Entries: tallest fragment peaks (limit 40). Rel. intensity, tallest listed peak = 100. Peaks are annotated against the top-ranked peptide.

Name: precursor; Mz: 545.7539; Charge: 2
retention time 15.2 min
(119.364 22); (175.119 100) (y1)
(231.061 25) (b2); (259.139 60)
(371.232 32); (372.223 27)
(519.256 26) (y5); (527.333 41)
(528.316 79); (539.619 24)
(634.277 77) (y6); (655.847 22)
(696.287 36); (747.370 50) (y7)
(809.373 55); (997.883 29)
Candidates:
- DDLLDEGSAR [99%]
PTMs: none
Elemental formula: C43H71N13O20
Calculated monoisotopic mass: 1089.4938 Da
Error: -0.5 ppm
Explained intensity: 39%
Backbone bonds with an ion: 5 of 9
Source protein: Glutamate decarboxylase (CPZ25_017700, A0A4P9CDW7)
Position in protein: 50-59
Neutral mass: 1089.493 Da

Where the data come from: Source species: Eubacterium maltosivorans. Sample details: material: cells; medium: basal medium with 2.5 g/L peptone and 2.5 g/L yeast extract; treatment: choline; dose: 20 mM; time: late exponential phase. Proteins were proteolysed with trypsin. The mass spectrometer used was Orbitrap Exploris 480, with HCD as the fragmentation method.